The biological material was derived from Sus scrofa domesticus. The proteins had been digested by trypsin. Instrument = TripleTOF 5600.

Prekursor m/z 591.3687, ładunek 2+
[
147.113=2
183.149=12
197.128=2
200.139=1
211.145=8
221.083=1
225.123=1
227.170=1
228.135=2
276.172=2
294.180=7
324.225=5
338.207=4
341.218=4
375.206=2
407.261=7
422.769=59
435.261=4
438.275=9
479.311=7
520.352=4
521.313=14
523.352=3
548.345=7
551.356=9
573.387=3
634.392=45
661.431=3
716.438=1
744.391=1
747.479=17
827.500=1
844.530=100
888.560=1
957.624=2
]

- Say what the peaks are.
  147.113  y_1
294.180  y_2
407.261  y_3
521.313  y_4
634.392  y_5
747.479  y_6
844.530  y_7
422.769  y_7++
957.624  y_8
479.311  y_8++
225.123  b_2
338.207  b_3
435.261  b_4
548.345  b_5
661.431  b_6
888.560  b_8
276.172  y_2-H2O
827.500  y_7-NH3
197.128  a_2
520.352  a_5
183.149  int LP-CO
200.139  int LN-CO
211.145  int LP
228.135  int LN
341.218  int ILN
375.206  int NIF
438.275  int PILN
551.356  int PILNI

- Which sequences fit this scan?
  [-17.0265]-QILPILNIFK (almost certain)

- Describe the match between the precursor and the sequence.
  The error is +0.7 ppm, given a calculated m/z of 591.3683.